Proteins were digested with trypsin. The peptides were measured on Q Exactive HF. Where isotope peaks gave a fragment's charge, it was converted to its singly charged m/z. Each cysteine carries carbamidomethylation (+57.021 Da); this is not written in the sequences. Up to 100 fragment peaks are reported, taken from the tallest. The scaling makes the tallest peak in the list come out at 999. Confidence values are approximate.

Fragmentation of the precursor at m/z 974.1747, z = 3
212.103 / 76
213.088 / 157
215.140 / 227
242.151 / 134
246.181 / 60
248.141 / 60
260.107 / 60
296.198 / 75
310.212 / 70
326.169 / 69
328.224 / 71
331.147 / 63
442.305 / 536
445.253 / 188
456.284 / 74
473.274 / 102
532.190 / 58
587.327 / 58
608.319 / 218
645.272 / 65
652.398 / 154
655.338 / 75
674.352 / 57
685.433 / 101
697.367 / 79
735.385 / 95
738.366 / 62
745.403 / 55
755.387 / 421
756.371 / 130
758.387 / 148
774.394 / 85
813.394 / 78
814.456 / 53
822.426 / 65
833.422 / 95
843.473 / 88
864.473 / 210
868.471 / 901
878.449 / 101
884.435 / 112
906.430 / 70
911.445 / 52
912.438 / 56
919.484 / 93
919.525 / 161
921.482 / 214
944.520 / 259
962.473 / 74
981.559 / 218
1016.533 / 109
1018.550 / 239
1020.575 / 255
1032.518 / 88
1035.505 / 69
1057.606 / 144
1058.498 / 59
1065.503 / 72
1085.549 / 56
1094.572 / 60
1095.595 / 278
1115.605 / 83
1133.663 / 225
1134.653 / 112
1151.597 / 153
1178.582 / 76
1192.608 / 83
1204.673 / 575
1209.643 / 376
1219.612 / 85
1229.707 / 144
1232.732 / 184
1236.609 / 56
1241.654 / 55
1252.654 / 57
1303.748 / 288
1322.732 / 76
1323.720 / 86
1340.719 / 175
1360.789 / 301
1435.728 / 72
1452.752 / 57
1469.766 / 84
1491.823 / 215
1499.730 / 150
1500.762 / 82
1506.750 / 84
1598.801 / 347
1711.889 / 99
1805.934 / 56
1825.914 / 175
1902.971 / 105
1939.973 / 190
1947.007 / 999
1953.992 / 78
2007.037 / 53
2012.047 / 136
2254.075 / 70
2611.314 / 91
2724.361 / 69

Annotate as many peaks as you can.
310.212 (b3), 445.253 (y5), 608.319 (y6), 652.398 (b5), 735.385 (b14 2+), 738.366 (y7-NH3), 755.387 (y7), 864.473 (b7), 868.471 (y8), 921.482 (b8), 981.559 (y9), 1018.550 (b9), 1095.595 (y10), 1115.605 (b10), 1192.608 (y11-NH3), 1209.643 (y11), 1252.654 (b12-NH3), 1322.732 (y12), 1340.719 (b13), 1452.752 (b14-NH3), 1469.766 (b14), 1598.801 (b15), 1711.889 (b16), 1805.934 (y17), 1825.914 (b17), 1902.971 (y18), 1939.973 (b18), 2611.314 (y24), 2724.361 (y25)

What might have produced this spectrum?
1. VPLWRPDGPPPGAEELNNIIFYGGVGR (99%)

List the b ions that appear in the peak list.
b3, b5, b7, b8, b9, b10, b13, b14, b15, b16, b17 and b18.

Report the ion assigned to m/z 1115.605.
m/z 1115.605: b10, the first 10 residues (VPLWRPDGPP), charge 1+.